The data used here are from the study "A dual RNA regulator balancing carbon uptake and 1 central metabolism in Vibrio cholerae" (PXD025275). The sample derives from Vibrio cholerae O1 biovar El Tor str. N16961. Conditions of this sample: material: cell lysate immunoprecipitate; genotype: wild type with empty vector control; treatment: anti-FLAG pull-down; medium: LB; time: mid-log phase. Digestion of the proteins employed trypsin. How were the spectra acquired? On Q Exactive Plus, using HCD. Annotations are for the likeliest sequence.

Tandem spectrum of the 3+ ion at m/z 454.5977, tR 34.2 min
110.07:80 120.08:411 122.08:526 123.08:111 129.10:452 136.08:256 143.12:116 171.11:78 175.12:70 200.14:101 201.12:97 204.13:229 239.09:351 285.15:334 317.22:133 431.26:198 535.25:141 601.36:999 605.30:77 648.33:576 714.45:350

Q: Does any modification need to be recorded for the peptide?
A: No modification to report.

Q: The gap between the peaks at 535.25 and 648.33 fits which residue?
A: With a residue mass of 113.08, leucine or isoleucine (L/I) matches the gap of 113.08.

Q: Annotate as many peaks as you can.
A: 204.13 y2 +GK, 317.22 y3 +I, 431.26 y4 +N, 601.36 y6 +GI, 714.45 y7 +I, 200.14 b2 +AK, 535.25 b5 +YDG, 648.33 b6 +I, 129.10 y1-18, 143.12 int GI-28, 171.11 int GI, 285.15 int GIN, 136.08 imm. Y

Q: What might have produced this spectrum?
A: AKYDGIIGINIGK
Assignment confidence: confident